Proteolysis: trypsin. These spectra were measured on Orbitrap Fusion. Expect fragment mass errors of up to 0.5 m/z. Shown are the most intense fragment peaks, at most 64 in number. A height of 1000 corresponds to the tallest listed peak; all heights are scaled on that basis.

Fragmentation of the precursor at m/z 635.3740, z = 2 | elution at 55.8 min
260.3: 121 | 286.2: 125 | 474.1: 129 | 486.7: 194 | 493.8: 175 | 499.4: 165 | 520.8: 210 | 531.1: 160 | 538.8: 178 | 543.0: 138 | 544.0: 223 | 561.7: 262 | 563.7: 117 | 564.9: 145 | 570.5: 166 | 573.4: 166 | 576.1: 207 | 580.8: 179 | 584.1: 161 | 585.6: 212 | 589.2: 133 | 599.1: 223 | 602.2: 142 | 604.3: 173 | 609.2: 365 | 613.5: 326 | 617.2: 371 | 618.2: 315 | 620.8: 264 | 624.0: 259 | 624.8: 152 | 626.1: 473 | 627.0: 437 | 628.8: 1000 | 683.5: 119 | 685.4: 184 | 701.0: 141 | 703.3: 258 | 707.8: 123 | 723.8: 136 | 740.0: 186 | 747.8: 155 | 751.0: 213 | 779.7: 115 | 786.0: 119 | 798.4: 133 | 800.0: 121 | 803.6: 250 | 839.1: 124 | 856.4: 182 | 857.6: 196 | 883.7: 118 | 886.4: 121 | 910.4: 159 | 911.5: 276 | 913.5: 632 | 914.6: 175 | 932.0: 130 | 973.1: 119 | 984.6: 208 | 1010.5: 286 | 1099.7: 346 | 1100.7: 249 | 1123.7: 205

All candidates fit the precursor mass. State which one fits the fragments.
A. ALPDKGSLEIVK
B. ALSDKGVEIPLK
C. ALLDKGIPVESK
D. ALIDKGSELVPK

The answer is B, ALSDKGVEIPLK. b and y ions matched in the spectrum: 3 for A, 10 for B, 4 for C and 6 for D.

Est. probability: 99%
Fragment assignments: b9 at 913.5, prec-H2O^2 at 626.1, b10 at 1010.5, b11 at 1123.7, b9 isotope at 914.6, y2 at 260.3, y8 at 883.7